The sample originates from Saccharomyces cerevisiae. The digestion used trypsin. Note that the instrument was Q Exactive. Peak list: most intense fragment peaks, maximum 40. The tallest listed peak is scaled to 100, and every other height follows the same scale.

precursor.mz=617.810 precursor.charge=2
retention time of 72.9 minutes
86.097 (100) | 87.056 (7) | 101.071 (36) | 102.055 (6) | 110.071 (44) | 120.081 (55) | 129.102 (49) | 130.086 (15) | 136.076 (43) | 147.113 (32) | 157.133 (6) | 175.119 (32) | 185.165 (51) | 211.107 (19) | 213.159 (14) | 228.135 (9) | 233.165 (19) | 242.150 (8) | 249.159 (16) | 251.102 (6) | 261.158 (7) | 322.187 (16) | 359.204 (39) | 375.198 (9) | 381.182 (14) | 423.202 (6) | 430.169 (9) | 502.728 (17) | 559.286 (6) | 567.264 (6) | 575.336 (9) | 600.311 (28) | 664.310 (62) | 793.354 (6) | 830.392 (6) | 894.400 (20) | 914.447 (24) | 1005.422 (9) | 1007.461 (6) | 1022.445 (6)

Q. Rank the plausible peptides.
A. VLQTEPWM[Oxidation]SK
Certainty: near certain, 99%

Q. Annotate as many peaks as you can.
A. 147.113 = y1+; 381.182 = y3+; 567.264 = y4+; 664.310 = y5+; 793.354 = y6+; 894.400 = y7+; 1022.445 = y8+; 213.159 = b2+; 129.102 = y1-H2O+; 130.086 = y1-NH3+; 600.311 = y5-CH4SO+; 1005.422 = y8-NH3+; 502.728 = y8-H2O++; 185.165 = a2+; 242.150 = internal-LQ; 86.097 = immonium L/I; 101.071 = immonium Q; 102.055 = immonium E

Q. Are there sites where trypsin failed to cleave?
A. None were missed.

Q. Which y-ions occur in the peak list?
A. y1, y3, y4, y5, y6, y7 and y8.

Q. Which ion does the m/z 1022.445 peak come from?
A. m/z 1022.445 = y8+; the last 8 residues (QTEPWMSK), charge 1+.